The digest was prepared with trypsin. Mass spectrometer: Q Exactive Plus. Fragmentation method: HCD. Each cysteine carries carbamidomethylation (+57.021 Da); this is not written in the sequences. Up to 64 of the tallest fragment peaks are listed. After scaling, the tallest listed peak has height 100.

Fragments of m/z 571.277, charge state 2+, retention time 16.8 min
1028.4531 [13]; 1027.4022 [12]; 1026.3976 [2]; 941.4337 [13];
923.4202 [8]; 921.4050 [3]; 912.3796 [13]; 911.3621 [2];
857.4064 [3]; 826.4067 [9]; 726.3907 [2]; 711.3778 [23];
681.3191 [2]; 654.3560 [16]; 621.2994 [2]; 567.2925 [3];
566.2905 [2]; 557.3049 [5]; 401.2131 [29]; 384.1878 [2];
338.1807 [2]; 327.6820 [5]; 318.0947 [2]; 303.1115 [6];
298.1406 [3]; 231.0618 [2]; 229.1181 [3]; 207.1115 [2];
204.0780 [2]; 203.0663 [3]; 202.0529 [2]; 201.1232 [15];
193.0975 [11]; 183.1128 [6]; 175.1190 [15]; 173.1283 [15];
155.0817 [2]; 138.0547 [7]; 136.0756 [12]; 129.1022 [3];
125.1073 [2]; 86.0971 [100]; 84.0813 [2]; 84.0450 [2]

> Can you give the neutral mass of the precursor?
Subtract 1.00728 from the m/z and multiply the result by 2: 1140.539 Da.

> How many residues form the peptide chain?
Length: 11 residues.

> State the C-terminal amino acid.
R (arginine).

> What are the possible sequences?
LSDDGPGVPER (confidence 99%)

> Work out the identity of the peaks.
E-H2O immonium 84.0450, L/I immonium 86.0971, internal GP 155.0817, a2 173.1283, y1 175.1190, b2-H2O 183.1128, b2 201.1232, internal SD 203.0663, internal DD 231.0618, b3-H2O 298.1406, internal SDD 318.0947, y6^2+ 327.6820, y3-NH3 384.1878, y3 401.2131, y5 557.3049, y6 654.3560, y7 711.3778, y8 826.4067, y9-H2O 923.4202, y9 941.4337